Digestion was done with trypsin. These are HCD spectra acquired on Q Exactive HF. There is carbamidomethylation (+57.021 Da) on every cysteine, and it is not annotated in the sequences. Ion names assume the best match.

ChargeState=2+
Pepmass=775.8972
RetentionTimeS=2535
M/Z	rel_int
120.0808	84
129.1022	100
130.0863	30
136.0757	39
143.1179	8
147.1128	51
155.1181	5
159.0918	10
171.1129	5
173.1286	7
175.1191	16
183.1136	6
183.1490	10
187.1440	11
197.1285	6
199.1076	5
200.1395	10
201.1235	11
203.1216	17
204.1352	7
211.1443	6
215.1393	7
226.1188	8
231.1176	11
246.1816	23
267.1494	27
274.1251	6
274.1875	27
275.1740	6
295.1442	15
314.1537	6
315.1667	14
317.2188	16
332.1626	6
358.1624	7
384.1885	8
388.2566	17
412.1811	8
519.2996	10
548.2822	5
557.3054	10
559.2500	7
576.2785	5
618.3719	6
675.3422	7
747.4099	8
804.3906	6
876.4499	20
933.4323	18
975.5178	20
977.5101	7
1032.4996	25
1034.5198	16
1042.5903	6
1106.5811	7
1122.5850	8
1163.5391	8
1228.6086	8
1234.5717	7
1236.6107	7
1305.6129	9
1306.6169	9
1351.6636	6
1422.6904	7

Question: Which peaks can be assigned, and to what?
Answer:
  147.1128 y1 +K
  246.1816 y2 +V
  317.2188 y3 +A
  388.2566 y4 +A
  519.2996 y5 +M
  618.3719 y6 +V
  747.4099 y7 +E
  876.4499 y8 +E
  975.5178 y9 +V
  1122.5850 y10 +F
  1351.6636 y12 +DN
  1422.6904 y13 +A
  200.1395 b2 +KA
  315.1667 b3 +D
  576.2785 b5 +NF
  675.3422 b6 +V
  804.3906 b7 +E
  933.4323 b8 +E
  1032.4996 b9 +V
  1163.5391 b10 +M
  1234.5717 b11 +A
  1305.6129 b12 +A
  129.1022 y1-H2O
  130.0863 y1-NH3
  183.1136 b2-NH3
  412.1811 b4-NH3
  559.2500 b5-NH3
  548.2822 a5
  143.1179 int. AV-CO
  171.1129 int. AV
  203.1216 int. VM-CO
  231.1176 int. VM
  358.1624 int. VEE
  120.0808 Imm-F
  1306.6169 b12 isotope

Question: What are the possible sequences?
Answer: KADNFVEEVMAAVK, 0.99

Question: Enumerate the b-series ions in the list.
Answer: b2, b3, b5, b6, b7, b8, b9, b10, b11 and b12.

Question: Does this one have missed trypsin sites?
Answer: 1, after K1.